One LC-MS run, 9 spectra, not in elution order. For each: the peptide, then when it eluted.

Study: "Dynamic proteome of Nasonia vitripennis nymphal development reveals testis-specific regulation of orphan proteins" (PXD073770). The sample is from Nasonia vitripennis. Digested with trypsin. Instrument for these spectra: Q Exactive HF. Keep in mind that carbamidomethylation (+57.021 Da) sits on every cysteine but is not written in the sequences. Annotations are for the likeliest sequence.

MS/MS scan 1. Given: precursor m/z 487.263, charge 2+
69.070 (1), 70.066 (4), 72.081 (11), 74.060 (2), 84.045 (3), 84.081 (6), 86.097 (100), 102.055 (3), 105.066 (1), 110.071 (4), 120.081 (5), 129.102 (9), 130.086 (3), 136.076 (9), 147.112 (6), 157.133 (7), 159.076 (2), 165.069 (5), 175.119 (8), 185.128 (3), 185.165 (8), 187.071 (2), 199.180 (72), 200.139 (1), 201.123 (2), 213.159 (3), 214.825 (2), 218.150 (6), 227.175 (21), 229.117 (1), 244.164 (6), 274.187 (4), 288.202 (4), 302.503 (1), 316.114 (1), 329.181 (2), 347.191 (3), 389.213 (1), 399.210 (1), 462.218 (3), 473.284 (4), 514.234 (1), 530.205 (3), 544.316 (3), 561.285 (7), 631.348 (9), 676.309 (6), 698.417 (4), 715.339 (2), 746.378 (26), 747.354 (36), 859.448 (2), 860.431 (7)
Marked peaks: 147.112: y1+ | 218.150: y2+ | 347.191: y3+ | 462.218: y4+ | 561.285: y5+ | 676.309: y6+ | 747.354: y7+ | 860.431: y8+ | 227.175: b2+ | 129.102: y1-H2O+ | 130.086: y1-NH3+ | 200.139: y2-H2O+ | 201.123: y2-NH3+ | 329.181: y3-H2O+ | 199.180: a2+ | 157.133: int(LA-CO) | 159.076: int(AD-CO) | 185.128: int(LA) | 187.071: int(AD) | 316.114: int(DEA) | 72.081: Imm-V | 84.045: Imm-E-H2O | 84.081: Imm-K-NH3 | 86.097: Imm-L/I | 102.055: Imm-E
Suggested sequence: ILADVDEAK (prob. 99%)
Elution time: 31.9 minutes

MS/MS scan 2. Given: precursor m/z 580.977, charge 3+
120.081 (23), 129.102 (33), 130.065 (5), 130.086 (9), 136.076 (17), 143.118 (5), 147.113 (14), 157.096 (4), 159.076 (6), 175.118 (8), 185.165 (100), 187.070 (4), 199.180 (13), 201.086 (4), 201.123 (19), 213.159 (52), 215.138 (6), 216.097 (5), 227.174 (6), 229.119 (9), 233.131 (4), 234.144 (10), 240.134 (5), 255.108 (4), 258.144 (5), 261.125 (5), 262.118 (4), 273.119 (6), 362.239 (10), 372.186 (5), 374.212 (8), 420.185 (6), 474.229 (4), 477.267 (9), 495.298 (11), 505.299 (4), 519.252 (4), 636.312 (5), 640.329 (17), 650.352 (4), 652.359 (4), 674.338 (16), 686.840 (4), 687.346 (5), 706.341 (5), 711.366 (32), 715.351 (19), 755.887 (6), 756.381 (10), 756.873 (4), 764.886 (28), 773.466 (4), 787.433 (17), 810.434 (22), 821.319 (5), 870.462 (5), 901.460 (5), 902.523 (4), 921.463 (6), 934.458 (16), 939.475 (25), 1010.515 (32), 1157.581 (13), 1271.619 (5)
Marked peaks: 147.113: y1+ | 234.144: y2+ | 362.239: y3+ | 477.267: y4+ | 640.329: y5+ | 711.366: y6+ | 810.434: y7+ | 939.475: y8+ | 1010.515: y9+ | 1157.581: y10+ | 1271.619: y11+ | 636.312: y11++ | 686.840: y12++ | 715.351: y13++ | 764.886: y14++ | 213.159: b2+ | 129.102: y1-H2O+ | 130.086: y1-NH3+ | 921.463: y8-H2O+ | 706.341: y13-H2O++ | 185.165: a2+ | 157.096: int(VG) | 159.076: int(GT) | 201.086: int(AE) | 201.123: int(EV-CO) | 216.097: int(TN) | 229.119: int(EV) | 240.134: int(VGT-H2O) | 255.108: int(GTN-H2O) | 258.144: int(VGT) | 262.118: int(NF) | 273.119: int(GTN) | 372.186: int(VGTN) | 420.185: int(GTNF) | 120.081: Imm-F | 136.076: Imm-Y | 687.346: y12++ 13C
Suggested sequence: VLVGTNFAEVAYDKSK (prob. 99%)
Elution time: 57.0 minutes

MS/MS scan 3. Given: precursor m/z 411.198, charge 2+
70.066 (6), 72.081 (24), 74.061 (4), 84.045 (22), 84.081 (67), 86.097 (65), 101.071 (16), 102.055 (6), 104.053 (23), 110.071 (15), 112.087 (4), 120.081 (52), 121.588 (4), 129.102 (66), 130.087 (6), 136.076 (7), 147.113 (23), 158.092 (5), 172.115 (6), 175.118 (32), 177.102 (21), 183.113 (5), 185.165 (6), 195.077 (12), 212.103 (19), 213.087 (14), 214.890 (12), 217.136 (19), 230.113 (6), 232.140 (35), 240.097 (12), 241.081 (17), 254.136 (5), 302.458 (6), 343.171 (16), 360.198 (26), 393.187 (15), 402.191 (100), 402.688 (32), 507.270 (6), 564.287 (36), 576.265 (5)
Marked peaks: 175.118: y1+ | 232.140: y2+ | 360.198: y3+ | 507.270: y4+ | 254.136: y4++ | 564.287: y5+ | 158.092: y1-NH3+ | 343.171: y3-NH3+ | 240.097: b2-H2O+ | 241.081: b2-NH3+ | 101.071: a1+ | 230.113: a2+ | 402.191: parent-H2O++ | 402.688: parent-NH3++ | 84.045: Imm-E-H2O | 102.055: Imm-E | 112.087: Imm-R-NH3 | 120.081: Imm-F
Suggested sequence: QEGFQGR (prob. 98%)
Elution time: 13.9 minutes

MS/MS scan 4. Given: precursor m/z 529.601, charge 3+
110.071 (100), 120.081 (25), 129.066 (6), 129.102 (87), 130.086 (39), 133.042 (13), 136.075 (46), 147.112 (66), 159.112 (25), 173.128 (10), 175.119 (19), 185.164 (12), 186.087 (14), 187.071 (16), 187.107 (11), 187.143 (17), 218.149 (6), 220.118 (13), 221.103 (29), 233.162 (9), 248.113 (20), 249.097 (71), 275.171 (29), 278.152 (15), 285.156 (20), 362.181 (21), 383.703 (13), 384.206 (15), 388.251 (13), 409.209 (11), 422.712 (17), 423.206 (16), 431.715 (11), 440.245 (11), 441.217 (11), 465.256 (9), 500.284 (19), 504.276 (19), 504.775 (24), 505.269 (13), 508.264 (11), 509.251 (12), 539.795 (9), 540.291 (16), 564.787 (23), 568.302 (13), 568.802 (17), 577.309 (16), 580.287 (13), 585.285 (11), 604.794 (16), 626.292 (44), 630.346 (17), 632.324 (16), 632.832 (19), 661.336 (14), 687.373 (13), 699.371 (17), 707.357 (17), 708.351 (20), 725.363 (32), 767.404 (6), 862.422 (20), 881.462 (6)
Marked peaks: 147.112: y1+ | 278.152: y2+ | 441.217: y3+ | 626.292: y5+ | 604.794: y10++ | 661.336: y11++ | 725.363: b6+ | 862.422: b7+ | 431.715: b7++ | 129.102: y1-H2O+ | 130.086: y1-NH3+ | 248.113: b2-H2O+ | 249.097: b2-NH3+ | 362.181: b3-NH3+ | 508.264: b4-H2O+ | 509.251: b4-NH3+ | 580.287: b5-NH3+ | 707.357: b6-H2O+ | 708.351: b6-NH3+ | 422.712: b7-H2O++ | 423.206: b7-NH3++ | 564.787: b10-H2O++ | 186.087: int(AN) | 285.156: int(VAN) | 110.071: Imm-H | 120.081: Imm-F | 136.075: Imm-Y
Suggested sequence: QHIFAQHVANYMK (prob. 99%)
Elution time: 34.8 minutes

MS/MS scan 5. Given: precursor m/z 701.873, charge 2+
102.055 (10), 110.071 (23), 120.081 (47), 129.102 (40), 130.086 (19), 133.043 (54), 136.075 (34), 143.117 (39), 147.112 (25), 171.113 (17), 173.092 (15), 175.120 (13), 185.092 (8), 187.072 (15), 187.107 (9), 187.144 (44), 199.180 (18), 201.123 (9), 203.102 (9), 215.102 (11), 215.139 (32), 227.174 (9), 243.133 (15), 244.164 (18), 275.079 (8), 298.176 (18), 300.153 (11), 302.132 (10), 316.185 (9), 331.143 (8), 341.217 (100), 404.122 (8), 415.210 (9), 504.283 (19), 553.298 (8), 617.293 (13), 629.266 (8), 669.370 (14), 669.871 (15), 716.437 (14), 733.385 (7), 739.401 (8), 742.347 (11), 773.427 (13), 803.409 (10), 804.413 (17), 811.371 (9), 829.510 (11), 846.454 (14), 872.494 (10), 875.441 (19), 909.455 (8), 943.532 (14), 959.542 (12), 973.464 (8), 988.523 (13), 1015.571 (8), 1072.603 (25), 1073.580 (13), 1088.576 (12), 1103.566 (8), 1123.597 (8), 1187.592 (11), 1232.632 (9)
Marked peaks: 147.112: y1+ | 244.164: y2+ | 341.217: y3+ | 504.283: y4+ | 716.437: y6+ | 829.510: y7+ | 1015.571: y9+ | 1072.603: y10+ | 1232.632: y11+ | 171.113: b2+ | 331.143: b3+ | 129.102: y1-H2O+ | 130.086: y1-NH3+ | 143.117: a2+ | 275.079: int(CGG) | 300.153: int(GEI) | 404.122: int(CGGE) | 102.055: Imm-E | 133.043: Imm-C(cam) | 136.075: Imm-Y
Suggested sequence: GLCGGEIVIYPPK (prob. 99%)
Elution time: 62.5 minutes

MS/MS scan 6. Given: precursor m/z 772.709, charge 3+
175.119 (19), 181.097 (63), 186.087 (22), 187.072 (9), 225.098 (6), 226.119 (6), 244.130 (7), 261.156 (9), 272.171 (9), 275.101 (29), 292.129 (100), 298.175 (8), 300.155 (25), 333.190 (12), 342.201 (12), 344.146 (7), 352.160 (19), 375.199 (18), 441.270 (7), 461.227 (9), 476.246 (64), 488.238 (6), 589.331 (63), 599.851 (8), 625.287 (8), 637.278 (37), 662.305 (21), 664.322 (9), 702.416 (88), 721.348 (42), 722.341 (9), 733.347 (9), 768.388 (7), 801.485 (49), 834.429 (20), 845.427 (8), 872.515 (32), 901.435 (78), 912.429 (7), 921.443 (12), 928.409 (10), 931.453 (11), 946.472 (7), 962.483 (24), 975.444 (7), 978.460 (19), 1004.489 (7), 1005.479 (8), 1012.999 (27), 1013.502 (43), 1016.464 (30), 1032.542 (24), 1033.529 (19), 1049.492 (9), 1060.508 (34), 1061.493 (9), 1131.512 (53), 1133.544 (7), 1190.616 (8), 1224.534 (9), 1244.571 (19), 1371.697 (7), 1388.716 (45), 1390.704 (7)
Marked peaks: 261.156: y3+ | 375.199: y4+ | 476.246: y5+ | 589.331: y6+ | 702.416: y7+ | 801.485: y8+ | 872.515: y9+ | 1032.542: y10+ | 1190.616: y12+ | 1388.716: y14+ | 931.453: y18++ | 1012.999: y19++ | 292.129: b2+ | 928.409: b7+ | 244.130: y3-NH3+ | 1371.697: y14-NH3+ | 1004.489: y19-NH3++ | 275.101: b2-NH3+ | 912.429: b16-NH3++ | 1013.502: y19++ 13C
Suggested sequence: YQYTDKEPTGTCAVLITNGGK (prob. 99%)
Elution time: 46.2 minutes

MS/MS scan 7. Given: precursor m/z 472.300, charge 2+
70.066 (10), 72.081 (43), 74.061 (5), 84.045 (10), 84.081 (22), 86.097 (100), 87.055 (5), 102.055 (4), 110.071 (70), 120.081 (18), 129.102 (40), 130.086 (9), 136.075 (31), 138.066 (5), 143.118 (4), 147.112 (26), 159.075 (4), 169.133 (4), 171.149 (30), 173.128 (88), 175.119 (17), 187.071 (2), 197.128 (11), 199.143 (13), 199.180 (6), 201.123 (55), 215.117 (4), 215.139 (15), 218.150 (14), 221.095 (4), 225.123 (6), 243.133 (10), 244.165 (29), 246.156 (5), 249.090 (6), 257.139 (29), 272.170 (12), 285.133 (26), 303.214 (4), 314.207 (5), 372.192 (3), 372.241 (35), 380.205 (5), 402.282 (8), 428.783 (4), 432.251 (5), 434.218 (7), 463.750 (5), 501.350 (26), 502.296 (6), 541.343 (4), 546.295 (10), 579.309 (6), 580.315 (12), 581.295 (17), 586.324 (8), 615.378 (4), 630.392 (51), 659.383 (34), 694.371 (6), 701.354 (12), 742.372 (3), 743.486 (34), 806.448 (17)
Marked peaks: 147.112: y1+ | 303.214: y2+ | 402.282: y3+ | 501.350: y4+ | 630.392: y5+ | 372.241: y6++ | 428.783: y7++ | 201.123: b2+ | 314.207: b3+ | 129.102: y1-H2O+ | 130.086: y1-NH3+ | 173.128: a2+ | 171.149: int(VV-CO) | 199.143: int(VV) | 215.139: int(IE-CO) | 225.123: int(IE-H2O) | 243.133: int(IE) | 72.081: Imm-V | 84.045: Imm-E-H2O | 84.081: Imm-K-NH3 | 86.097: Imm-L/I | 102.055: Imm-E
Suggested sequence: SLIEVVRK (prob. 99%)
Elution time: 32.1 minutes

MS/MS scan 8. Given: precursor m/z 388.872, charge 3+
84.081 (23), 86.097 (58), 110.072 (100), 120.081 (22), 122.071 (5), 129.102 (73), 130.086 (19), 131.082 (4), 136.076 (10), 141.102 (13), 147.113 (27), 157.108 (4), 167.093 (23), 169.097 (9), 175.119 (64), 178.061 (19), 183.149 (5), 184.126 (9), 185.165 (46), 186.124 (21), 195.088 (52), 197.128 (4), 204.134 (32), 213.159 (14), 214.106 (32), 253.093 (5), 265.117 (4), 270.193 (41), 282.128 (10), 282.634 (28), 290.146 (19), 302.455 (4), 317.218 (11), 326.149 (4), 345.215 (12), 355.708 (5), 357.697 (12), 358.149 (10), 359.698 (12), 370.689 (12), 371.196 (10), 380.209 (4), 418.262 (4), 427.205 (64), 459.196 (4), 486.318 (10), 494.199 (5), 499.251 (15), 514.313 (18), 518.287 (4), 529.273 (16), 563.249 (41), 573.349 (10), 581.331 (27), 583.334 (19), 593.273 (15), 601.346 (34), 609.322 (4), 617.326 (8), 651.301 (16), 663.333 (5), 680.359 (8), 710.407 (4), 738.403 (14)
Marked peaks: 175.119: y1+ | 290.146: y2+ | 427.205: y3+ | 214.106: y3++ | 282.634: y4++ | 651.301: y5+ | 326.149: y5++ | 270.193: b2+ | 184.126: b3++ | 514.313: b4+ | 601.346: b5+ | 738.403: b6+ | 157.108: y1-H2O+ | 583.334: b5-H2O+ | 486.318: a4+ | 573.349: a5+ | 710.407: a6+ | 253.093: int(HD) | 86.097: Imm-L/I | 110.072: Imm-H | 120.081: Imm-F
Suggested sequence: RIPFSHHDR (prob. 99%)
Likely interfering peptide: GHYTIGK, 2+, precursor 388.21. Ions: 147.113: y1+ | 195.088: b2+ | 204.134: y2+ | 317.218: y3+ | 358.149: b3+ | 459.196: b4+ | 581.331: y5+
Elution time: 12.8 minutes

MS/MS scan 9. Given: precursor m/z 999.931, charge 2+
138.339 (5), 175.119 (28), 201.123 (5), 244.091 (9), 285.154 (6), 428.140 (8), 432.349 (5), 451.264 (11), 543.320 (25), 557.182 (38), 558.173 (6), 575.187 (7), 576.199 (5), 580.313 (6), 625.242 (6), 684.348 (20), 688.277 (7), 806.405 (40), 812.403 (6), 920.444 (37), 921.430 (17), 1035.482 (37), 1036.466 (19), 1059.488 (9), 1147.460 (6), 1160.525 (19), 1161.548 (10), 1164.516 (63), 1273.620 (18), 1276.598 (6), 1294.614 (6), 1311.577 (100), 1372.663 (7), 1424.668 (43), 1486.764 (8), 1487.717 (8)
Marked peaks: 175.119: y1+ | 451.264: y3+ | 580.313: y4+ | 806.405: y6+ | 920.444: y7+ | 1035.482: y8+ | 1164.516: y9+ | 1311.577: y10+ | 1424.668: y11+ | 575.187: b5+ | 688.277: b6+ | 428.140: b4-H2O+ | 557.182: b5-H2O+ | 558.173: b5-NH3+ | 244.091: int(NE)
Suggested sequence: ESDNELFEDNPEEYIR (prob. 99%)
Elution time: 74.9 minutes